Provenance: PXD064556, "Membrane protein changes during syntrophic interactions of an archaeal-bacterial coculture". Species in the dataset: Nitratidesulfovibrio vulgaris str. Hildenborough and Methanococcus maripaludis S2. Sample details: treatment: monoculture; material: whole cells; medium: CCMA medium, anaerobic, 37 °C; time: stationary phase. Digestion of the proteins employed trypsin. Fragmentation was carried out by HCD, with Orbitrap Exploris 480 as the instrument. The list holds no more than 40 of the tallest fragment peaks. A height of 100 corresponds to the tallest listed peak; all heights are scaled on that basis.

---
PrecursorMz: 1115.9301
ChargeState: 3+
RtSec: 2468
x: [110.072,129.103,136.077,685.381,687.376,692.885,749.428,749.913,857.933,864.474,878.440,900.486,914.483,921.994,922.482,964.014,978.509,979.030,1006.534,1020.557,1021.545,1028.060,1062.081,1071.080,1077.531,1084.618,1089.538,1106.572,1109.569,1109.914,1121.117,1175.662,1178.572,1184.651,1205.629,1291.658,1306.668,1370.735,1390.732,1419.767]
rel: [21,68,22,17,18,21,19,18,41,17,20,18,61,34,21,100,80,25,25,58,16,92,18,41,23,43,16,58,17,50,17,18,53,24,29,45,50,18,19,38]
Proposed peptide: KDVYSGLDKHLIETDLVLTVQEDITNMKK [probable, 90%]
Molecular formula: C147H245N37O49S | Theoretical neutral mass: 3344.7538 Da | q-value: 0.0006 | Protein match: Small ribosomal subunit protein uS13 (rps13, Q6LXN1) | Location: 85-113
Interpreted peaks:
110.072,immonium H
129.103,y1-18
136.077,immonium Y
685.381,b12^2
749.913,b13^2
857.933,b15^2
878.440,b8
914.483,b16^2
964.014,b17^2
978.509,y8
1006.534,b9
1020.557,b18^2
1062.081,b19-18^2
1071.080,b19^2
1089.538,y9-17
1106.572,y9
1109.914,prec-18^3
1175.662,b21-18^2
1184.651,b21^2
1205.629,y10
1306.668,y11
1419.767,y12